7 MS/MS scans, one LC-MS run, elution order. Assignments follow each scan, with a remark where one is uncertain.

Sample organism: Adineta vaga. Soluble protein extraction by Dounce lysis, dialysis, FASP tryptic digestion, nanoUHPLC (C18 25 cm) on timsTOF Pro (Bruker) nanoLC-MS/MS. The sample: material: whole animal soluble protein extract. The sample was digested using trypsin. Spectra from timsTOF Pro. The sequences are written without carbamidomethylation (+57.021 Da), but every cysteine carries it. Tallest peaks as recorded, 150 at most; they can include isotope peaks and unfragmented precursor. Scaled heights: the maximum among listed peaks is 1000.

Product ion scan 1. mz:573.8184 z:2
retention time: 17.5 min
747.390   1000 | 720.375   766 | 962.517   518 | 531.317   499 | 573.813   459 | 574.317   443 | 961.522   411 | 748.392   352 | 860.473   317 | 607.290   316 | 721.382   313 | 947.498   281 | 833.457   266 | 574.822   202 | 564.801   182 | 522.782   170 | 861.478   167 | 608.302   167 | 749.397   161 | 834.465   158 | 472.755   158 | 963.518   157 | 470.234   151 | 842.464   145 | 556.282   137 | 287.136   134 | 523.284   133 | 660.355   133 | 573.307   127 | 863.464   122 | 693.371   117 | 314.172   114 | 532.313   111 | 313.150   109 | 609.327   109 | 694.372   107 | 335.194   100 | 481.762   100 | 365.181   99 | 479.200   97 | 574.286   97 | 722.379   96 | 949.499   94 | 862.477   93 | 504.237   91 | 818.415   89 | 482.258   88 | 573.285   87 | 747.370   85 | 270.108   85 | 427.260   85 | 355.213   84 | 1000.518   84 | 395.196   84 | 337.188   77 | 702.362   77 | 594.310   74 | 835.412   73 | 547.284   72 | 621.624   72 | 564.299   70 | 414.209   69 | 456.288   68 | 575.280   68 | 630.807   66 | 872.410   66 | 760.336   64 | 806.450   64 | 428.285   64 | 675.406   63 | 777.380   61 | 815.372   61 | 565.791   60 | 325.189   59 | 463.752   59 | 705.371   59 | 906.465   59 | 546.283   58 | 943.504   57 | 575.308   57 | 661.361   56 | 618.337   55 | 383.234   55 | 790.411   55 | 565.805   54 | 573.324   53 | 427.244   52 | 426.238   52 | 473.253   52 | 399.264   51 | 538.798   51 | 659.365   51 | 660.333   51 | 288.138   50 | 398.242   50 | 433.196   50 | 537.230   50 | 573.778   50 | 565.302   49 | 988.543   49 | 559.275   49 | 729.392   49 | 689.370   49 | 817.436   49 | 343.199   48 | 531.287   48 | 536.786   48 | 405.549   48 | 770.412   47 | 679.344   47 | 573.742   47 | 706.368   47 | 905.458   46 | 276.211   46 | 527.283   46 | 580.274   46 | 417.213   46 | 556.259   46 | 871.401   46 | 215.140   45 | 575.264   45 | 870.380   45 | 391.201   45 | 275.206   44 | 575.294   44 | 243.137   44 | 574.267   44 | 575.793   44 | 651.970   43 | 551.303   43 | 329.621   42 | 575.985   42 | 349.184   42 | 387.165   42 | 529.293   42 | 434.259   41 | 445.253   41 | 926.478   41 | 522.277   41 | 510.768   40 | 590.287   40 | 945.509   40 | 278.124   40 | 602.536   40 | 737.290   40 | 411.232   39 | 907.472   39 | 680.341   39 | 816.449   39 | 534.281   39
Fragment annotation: y3 +AHK at 355.213, y4 +D at 470.234, y5 +H at 607.290, y6 +I at 720.375, y7 +L at 833.457, y8 +E at 962.517, y8++ at 481.762, b3 +ALE at 314.172, b4 +L at 427.260, b8 at 863.464, b9 +H at 1000.518, y6-H2O at 702.362, y7-NH3 at 816.449, y8-H2O++ at 472.755, y9-H2O++ at 529.293, precursor-H2O++ at 564.801, y8-H2O++ M+1 at 473.253, precursor-H2O++ M+1 at 565.302, precursor-H2O++ M+2 at 565.805, y6 M+1 at 721.382, y6 M+2 at 722.379, y7 M+1 at 834.465, y8 M+1 at 963.518
Suggested sequence: ALELIHDAHK [0.98]
Chemical formula: C51H83N15O15 | Precursor neutral mass: 1145.622 Da

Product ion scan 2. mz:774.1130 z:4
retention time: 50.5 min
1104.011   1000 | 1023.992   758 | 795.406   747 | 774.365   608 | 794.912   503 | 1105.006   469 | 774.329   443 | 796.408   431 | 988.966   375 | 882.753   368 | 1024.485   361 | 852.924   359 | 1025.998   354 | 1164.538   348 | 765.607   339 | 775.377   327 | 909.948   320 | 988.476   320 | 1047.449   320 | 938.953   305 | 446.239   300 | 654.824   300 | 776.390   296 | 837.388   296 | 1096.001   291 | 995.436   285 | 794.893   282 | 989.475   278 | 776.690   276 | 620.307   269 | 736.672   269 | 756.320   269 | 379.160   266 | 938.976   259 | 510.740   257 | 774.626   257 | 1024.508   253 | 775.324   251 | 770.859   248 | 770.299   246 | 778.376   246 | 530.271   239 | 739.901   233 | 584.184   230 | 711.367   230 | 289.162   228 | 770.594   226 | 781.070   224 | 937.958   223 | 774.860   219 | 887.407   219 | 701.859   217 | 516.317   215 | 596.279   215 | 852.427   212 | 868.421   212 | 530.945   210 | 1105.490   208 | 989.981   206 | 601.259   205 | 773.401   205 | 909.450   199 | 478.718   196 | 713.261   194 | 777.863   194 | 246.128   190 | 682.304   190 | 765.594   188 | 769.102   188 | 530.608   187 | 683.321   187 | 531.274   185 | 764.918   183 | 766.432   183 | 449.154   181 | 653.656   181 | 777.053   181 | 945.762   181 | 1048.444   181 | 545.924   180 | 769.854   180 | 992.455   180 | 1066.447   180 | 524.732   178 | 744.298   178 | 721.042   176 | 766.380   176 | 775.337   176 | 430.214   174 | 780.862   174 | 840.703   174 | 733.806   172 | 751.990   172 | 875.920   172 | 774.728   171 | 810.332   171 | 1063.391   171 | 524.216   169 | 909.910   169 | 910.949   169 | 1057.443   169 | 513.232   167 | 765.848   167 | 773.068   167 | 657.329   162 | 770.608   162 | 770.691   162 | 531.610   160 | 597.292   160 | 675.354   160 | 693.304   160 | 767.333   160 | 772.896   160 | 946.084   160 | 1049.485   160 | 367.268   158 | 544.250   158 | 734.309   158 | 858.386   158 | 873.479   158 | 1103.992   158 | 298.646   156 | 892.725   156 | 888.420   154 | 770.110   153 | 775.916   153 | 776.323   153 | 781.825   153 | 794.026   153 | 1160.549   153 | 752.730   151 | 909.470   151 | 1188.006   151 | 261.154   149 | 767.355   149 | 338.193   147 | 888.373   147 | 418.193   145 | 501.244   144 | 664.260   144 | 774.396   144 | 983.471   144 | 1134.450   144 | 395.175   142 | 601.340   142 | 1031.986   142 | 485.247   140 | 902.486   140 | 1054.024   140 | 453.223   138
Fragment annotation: none
Suggested sequence: unidentified
Precursor neutral mass: 3092.423 Da

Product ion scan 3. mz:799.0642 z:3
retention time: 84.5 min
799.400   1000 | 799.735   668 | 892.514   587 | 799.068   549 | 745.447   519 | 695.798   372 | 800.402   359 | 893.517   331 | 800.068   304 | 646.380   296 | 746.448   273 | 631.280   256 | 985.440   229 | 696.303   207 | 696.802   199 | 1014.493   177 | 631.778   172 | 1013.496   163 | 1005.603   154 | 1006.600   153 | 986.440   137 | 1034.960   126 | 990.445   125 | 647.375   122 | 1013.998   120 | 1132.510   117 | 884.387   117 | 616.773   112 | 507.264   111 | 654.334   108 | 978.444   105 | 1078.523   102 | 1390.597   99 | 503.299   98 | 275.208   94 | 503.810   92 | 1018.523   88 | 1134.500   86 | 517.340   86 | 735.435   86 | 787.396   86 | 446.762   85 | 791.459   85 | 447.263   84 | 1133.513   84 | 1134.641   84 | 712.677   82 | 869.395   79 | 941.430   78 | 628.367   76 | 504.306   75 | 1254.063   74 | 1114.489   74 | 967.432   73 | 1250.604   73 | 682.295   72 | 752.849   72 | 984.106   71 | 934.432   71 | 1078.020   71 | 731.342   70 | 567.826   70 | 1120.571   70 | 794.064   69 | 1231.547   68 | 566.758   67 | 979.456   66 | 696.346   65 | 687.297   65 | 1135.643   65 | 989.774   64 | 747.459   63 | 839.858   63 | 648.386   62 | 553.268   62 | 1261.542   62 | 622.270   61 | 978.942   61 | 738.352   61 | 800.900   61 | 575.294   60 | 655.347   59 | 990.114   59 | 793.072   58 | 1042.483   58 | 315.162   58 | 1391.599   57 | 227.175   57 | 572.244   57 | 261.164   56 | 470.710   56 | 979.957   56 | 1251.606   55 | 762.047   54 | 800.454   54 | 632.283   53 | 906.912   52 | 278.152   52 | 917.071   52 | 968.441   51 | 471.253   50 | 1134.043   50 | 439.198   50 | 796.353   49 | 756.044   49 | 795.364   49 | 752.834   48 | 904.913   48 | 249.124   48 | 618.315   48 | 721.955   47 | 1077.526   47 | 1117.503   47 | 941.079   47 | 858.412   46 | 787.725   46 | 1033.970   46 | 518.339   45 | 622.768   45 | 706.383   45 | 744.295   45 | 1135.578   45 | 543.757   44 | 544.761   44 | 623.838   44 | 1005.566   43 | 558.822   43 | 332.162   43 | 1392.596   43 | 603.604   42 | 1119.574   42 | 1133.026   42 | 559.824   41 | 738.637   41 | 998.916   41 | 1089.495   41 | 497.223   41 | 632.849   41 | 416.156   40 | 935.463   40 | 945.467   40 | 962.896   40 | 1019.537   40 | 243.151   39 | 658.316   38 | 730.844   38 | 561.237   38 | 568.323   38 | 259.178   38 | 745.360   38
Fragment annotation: none
Suggested sequence: none found
Precursor neutral mass: 2394.171 Da

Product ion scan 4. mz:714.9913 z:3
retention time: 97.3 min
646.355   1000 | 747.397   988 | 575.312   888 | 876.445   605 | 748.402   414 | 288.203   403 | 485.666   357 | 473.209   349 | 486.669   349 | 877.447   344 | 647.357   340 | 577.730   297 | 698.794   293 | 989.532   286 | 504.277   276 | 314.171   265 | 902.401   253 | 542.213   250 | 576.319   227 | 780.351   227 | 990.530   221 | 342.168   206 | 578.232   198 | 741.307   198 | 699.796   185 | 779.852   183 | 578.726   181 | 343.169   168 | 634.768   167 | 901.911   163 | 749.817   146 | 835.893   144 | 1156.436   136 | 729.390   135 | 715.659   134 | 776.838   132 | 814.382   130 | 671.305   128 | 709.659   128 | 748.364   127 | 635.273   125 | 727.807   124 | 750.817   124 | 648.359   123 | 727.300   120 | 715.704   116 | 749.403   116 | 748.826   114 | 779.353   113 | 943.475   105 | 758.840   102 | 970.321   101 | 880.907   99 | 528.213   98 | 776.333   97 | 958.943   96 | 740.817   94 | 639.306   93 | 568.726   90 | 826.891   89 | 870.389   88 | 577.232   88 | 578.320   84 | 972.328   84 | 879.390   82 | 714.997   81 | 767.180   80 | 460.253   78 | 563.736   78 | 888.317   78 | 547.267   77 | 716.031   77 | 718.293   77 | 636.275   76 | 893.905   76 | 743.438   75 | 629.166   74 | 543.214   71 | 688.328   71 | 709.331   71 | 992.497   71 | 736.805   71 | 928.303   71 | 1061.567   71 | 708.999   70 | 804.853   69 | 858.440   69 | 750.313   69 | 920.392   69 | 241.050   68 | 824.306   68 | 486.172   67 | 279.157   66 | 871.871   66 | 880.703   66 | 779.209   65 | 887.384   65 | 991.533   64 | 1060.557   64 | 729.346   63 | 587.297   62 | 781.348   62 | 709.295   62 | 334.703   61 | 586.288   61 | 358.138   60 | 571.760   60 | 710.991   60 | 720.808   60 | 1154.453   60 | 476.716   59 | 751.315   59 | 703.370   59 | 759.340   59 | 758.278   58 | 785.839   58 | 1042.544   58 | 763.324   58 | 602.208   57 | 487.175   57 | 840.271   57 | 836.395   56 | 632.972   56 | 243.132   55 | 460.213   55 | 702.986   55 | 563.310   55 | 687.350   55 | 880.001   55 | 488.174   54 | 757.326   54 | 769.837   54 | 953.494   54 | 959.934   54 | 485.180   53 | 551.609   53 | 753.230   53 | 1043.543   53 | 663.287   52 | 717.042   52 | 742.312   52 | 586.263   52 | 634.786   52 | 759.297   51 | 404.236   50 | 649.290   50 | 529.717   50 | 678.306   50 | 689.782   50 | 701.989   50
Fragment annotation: none
Suggested sequence: no peptide assigned
Precursor neutral mass: 2141.952 Da

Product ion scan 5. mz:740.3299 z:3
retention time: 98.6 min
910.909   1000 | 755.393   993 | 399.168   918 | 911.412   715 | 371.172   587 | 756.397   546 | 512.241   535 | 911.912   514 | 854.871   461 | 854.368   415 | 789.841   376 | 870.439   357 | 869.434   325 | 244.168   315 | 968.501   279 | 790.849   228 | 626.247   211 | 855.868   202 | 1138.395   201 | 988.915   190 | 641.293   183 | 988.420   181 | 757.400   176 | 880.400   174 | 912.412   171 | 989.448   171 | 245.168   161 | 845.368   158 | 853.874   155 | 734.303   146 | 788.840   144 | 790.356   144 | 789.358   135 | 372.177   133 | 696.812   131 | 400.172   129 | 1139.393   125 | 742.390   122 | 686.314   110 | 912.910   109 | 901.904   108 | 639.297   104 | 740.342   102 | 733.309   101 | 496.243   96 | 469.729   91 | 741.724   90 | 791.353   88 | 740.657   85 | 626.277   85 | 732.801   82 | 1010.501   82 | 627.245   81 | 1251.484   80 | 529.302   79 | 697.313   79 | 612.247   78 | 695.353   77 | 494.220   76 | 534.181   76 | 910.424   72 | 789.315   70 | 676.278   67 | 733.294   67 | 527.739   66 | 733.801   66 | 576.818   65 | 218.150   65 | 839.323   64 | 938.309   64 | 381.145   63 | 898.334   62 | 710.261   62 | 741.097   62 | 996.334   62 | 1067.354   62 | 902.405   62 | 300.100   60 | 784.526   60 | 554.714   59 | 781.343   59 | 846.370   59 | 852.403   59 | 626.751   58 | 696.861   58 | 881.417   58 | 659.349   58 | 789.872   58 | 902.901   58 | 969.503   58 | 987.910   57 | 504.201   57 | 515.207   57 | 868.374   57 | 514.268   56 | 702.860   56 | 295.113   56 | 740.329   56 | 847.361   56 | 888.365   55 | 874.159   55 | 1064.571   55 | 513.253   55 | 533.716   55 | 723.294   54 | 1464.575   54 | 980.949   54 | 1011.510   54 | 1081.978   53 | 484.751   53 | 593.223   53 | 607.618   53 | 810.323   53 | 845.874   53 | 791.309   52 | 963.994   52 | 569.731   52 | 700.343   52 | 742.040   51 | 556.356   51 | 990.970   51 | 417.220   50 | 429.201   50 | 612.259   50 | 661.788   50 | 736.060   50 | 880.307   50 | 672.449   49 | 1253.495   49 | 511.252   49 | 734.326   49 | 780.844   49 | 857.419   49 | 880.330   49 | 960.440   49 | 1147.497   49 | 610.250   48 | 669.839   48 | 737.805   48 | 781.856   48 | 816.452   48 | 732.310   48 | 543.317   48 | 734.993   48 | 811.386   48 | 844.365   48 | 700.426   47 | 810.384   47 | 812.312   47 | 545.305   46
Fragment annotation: none
Suggested sequence: unidentified
Precursor neutral mass: 2217.968 Da

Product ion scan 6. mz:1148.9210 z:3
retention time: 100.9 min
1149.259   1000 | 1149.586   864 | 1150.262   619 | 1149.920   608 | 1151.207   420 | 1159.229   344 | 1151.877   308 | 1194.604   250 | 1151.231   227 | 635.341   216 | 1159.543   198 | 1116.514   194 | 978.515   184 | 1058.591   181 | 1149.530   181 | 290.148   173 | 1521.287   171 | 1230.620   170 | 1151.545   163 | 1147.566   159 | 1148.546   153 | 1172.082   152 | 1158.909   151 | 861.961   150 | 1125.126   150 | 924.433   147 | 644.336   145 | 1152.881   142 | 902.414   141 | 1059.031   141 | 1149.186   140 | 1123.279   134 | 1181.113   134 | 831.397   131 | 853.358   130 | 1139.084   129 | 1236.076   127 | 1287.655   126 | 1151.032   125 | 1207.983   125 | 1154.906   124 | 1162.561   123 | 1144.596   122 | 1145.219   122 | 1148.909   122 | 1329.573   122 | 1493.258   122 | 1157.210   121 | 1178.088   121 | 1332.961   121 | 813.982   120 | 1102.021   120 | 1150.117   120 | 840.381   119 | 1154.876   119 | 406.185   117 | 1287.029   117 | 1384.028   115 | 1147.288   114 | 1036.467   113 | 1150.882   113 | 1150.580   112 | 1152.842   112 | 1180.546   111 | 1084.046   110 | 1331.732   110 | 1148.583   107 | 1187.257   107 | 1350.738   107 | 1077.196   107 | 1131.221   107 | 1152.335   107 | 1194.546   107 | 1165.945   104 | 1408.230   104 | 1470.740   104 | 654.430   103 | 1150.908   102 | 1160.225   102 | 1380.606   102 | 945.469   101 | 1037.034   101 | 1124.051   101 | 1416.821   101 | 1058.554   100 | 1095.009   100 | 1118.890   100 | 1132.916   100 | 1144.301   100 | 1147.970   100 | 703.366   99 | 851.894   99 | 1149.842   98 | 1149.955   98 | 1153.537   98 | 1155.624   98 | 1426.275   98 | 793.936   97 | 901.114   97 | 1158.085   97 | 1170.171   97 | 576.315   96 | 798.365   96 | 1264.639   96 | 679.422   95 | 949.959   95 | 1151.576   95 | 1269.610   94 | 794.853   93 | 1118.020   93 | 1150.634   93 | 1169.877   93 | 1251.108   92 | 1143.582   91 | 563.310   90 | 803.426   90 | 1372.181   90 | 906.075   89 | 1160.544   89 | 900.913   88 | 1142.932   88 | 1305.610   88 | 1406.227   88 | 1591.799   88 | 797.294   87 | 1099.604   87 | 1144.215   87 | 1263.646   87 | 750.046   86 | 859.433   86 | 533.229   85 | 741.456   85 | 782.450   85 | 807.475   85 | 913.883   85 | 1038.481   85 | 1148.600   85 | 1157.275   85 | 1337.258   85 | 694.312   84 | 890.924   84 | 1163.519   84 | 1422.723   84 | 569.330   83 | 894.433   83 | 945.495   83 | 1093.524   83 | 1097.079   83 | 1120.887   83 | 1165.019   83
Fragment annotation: none
Suggested sequence: no reliable match
Precursor neutral mass: 3443.741 Da

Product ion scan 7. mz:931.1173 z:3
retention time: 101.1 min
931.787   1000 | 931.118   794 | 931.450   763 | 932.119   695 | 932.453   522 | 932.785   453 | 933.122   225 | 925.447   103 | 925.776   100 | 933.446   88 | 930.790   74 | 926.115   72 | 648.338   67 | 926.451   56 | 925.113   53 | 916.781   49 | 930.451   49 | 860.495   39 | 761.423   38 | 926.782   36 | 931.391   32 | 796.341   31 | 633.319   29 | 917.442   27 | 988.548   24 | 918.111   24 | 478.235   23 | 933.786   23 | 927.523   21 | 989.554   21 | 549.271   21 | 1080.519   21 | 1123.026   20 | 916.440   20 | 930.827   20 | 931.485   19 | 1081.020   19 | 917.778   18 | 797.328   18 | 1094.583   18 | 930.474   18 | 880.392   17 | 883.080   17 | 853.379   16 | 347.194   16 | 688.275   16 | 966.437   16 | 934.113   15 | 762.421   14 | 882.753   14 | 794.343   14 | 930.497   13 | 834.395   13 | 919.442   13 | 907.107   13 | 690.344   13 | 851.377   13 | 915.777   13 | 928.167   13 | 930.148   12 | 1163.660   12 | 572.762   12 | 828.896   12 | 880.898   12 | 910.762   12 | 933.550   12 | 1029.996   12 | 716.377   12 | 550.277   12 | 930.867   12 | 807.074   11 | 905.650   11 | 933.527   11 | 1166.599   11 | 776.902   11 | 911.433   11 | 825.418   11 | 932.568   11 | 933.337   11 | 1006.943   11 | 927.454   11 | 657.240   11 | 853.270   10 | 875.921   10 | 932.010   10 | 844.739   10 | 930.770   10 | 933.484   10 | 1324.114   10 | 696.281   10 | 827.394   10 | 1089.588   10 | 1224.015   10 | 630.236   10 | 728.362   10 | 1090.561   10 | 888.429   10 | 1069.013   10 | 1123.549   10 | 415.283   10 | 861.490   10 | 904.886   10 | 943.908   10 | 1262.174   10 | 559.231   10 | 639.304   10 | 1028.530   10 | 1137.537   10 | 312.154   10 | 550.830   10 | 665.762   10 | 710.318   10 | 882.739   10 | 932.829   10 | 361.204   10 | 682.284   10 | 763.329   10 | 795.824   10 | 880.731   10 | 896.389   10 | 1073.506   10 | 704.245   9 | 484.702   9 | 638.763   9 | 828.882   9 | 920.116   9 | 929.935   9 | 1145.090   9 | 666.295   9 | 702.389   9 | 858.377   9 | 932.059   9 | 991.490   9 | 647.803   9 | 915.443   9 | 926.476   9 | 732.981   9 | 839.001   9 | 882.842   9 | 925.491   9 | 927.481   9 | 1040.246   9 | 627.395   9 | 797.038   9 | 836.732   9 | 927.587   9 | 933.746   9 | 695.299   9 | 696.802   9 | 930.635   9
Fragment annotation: none
Suggested sequence: no confident match
Precursor neutral mass: 2790.330 Da